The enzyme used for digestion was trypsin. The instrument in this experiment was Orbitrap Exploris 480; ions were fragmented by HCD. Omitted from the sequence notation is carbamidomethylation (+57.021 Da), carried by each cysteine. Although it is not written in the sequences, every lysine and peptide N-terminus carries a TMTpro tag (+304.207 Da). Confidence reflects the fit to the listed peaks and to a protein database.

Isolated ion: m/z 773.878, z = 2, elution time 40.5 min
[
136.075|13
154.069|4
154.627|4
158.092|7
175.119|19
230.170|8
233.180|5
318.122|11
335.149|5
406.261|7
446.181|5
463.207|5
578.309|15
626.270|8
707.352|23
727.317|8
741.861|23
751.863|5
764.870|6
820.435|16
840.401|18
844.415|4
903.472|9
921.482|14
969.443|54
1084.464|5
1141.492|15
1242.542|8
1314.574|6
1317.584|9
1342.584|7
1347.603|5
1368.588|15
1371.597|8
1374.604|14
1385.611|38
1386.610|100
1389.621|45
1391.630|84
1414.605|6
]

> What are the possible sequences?
TGDEITYQCR
How sure: very strong, 99%

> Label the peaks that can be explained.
[(136.075, "Imm-Y"), (158.092, "y1-NH3+"), (175.119, "y1+"), (318.122, "y2-NH3+"), (335.149, "y2+"), (406.261, "b1+"), (446.181, "y3-NH3+"), (463.207, "y3+"), (578.309, "b3+"), (626.270, "y4+"), (707.352, "b4+"), (727.317, "y5+"), (764.870, "prec-H2O++"), (820.435, "b5+"), (840.401, "y6+"), (903.472, "b6-H2O+"), (921.482, "b6+"), (969.443, "y7+"), (1084.464, "y8+"), (1141.492, "y9+")]